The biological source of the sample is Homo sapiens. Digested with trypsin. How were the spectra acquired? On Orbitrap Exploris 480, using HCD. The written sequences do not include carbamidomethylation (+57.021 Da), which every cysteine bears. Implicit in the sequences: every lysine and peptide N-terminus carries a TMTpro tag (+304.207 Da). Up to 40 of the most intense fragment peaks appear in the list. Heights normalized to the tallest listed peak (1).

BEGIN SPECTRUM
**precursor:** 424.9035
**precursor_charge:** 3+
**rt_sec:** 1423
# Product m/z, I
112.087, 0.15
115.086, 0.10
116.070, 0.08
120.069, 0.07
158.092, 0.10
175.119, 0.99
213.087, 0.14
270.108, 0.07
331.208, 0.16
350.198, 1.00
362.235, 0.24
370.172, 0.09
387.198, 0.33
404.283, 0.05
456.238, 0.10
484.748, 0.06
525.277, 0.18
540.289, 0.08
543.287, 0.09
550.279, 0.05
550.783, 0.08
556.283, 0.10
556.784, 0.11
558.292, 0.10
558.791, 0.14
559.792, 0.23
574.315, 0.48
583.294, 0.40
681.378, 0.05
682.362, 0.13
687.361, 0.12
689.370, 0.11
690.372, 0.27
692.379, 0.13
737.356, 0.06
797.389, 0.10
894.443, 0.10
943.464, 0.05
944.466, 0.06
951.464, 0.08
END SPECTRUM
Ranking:
1) GPDVGRPDR [0.98]
Modifications: only the fixed ones
Elemental formula: C47[13C]7H90N16[15N]2O17
Precursor mass error: -1.6 ppm
Explained intensity: 65%
Observed mass: 1271.689 Da
Cleavage: one end was not made by the enzyme
Peaks accounted for: 112.087 is Imm-R-NH3, 158.092 is y1-NH3, 175.119 is y1, 213.087 is internal PD, 350.198 is y6(2+), 362.235 is b1, 370.172 is y3-NH3, 387.198 is y3, 456.238 is y8(2+), 525.277 is internal PDVGR, 574.315 is b3, 583.294 is y5-NH3, 681.378 is y6-H2O, 682.362 is y6-NH3, 797.389 is y7-NH3, 894.443 is y8-NH3